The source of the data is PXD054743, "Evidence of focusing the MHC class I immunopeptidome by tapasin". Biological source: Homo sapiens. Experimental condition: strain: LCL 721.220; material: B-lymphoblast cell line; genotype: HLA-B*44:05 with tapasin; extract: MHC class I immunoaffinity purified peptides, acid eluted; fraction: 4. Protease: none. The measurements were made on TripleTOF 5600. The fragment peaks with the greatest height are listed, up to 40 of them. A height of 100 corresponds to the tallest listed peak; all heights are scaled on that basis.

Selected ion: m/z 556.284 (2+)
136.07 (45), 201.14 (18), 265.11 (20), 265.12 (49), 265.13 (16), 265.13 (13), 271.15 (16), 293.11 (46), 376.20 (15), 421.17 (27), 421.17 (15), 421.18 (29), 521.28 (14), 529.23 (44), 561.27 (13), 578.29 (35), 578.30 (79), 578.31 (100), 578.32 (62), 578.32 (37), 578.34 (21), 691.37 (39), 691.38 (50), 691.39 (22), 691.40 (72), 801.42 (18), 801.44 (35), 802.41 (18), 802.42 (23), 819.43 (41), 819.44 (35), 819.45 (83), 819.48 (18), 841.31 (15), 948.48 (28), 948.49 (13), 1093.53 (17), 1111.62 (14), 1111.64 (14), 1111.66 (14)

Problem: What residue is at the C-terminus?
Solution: Phenylalanine, F.

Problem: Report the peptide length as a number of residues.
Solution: 9 amino acid residues.

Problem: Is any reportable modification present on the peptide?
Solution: No modifications to list.

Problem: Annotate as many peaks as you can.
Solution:
ion	m/z
y4	521.28
y5	578.31
y6	691.39
y7	819.45
y8	948.49
b2	293.11
b3	421.17
y3-NH3	376.20
y7-NH3	802.42
Imm-Y	136.07

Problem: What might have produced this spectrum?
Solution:
* YEQLGQRAF (very high)

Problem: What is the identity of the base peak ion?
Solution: For m/z 578.31, the assignment is y5: the last 5 residues (GQRAF), charge 1+.

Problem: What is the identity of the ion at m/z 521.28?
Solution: m/z 521.28 corresponds to y4, i.e. the last 4 residues (QRAF), charge 1+.

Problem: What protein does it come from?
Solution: Sodium-coupled neutral amino acid transporter 5 (SLC38A5, Q8WUX1), residues 111 to 119.

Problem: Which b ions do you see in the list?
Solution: b2 and b3.